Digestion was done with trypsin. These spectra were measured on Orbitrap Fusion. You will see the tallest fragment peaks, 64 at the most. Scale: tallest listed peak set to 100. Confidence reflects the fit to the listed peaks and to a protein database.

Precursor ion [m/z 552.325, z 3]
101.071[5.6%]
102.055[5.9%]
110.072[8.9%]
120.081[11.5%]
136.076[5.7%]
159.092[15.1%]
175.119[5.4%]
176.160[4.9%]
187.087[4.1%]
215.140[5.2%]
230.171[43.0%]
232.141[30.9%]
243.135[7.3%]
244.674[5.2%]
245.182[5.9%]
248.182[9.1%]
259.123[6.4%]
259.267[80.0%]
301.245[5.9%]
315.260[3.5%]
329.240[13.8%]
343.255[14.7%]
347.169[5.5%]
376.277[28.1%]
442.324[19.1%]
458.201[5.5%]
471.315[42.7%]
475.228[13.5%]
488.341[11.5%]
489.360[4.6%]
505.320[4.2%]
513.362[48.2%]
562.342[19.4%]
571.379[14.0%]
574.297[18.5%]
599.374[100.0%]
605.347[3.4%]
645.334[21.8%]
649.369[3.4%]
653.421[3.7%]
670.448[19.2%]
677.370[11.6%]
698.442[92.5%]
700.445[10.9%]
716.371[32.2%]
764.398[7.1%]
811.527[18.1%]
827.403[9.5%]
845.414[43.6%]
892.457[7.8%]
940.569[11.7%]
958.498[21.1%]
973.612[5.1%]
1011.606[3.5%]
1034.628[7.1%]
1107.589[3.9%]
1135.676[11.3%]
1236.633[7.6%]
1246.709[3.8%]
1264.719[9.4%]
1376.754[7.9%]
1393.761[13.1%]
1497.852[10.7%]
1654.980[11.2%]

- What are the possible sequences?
    [TMT6plex]-LQQVIEAAVQNGR: very likely

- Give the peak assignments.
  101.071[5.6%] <imm(Q)>
102.055[5.9%] <imm(E)>
110.072[8.9%] <?>
120.081[11.5%] <?>
136.076[5.7%] <?>
159.092[15.1%] <?>
175.119[5.4%] <y1>
176.160[4.9%] <?>
187.087[4.1%] <?>
215.140[5.2%] <?>
230.171[43.0%] <cleaved tag>
232.141[30.9%] <y2>
243.135[7.3%] <?>
244.674[5.2%] <?>
245.182[5.9%] <?>
248.182[9.1%] <?>
259.123[6.4%] <?>
259.267[80.0%] <?>
301.245[5.9%] <?>
315.260[3.5%] <a1>
329.240[13.8%] <?>
343.255[14.7%] <b1>
347.169[5.5%] <?>
376.277[28.1%] <?>
442.324[19.1%] <?>
458.201[5.5%] <?>
471.315[42.7%] <b2>
475.228[13.5%] <?>
488.341[11.5%] <?>
489.360[4.6%] <?>
505.320[4.2%] <?>
513.362[48.2%] <?>
562.342[19.4%] <?>
571.379[14.0%] <a3>
574.297[18.5%] <?>
599.374[100.0%] <b3>
605.347[3.4%] <?>
645.334[21.8%] <?>
649.369[3.4%] <?>
653.421[3.7%] <?>
670.448[19.2%] <a4>
677.370[11.6%] <?>
698.442[92.5%] <b4>
700.445[10.9%] <?>
716.371[32.2%] <?>
764.398[7.1%] <?>
811.527[18.1%] <b5>
827.403[9.5%] <y8-NH3>
845.414[43.6%] <?>
892.457[7.8%] <?>
940.569[11.7%] <b6>
958.498[21.1%] <?>
973.612[5.1%] <?>
1011.606[3.5%] <b7>
1034.628[7.1%] <?>
1107.589[3.9%] <?>
1135.676[11.3%] <?>
1236.633[7.6%] <?>
1246.709[3.8%] <?>
1264.719[9.4%] <?>
1376.754[7.9%] <?>
1393.761[13.1%] <?>
1497.852[10.7%] <?>
1654.980[11.2%] <?>